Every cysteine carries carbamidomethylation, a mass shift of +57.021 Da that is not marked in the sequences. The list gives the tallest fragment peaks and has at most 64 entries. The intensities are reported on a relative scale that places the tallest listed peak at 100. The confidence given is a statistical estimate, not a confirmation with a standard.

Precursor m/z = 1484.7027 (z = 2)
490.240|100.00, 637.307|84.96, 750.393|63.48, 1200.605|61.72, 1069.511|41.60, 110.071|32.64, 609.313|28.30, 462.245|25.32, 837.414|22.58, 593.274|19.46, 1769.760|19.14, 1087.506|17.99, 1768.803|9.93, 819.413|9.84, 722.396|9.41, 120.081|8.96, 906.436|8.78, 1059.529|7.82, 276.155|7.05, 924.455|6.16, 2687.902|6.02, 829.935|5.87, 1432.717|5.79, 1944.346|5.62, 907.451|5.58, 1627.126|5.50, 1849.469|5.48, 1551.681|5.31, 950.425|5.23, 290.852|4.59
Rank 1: [Gln->pyro-Glu]-QQLHFISSYLPAFQNDFENLSTEEK (fairly high, 90%)
Modified residues: cyclisation to pyroglutamate on the N-terminus
Molecular formula: C135H194N32O44
Calculated mass: 2967.3927 Da
Mass error: -0.6 ppm
Intensity explained: 88%
Residues whose order the peaks leave open: Q1-H4, P11-L20, S21-E23, E24-K25
Peak annotations:
  110.071 imm(H)
  120.081 imm(F)
  276.155 y2
  462.245 a4
  490.240 b4
  593.274 y5
  609.313 a5
  637.307 b5
  722.396 a6
  750.393 b6
  819.413 b7-H2O
  837.414 b7
  906.436 b8-H2O
  924.455 b8
  1059.529 a9
  1069.511 b9-H2O
  1087.506 b9
  1200.605 b10
  1768.803 y15

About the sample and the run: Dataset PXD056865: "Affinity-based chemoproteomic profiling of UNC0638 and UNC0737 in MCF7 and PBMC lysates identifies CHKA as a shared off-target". The sample originates from Homo sapiens. Sample details: strain: MCF7; material: whole cell lysate; extract: affinity pull-down on immobilised UNC0965 (biotinylated UNC0638). Protein digestion was performed with trypsin. Tandem mass spectra were obtained on Q Exactive. Note that fragments of known charge are reported as if singly charged.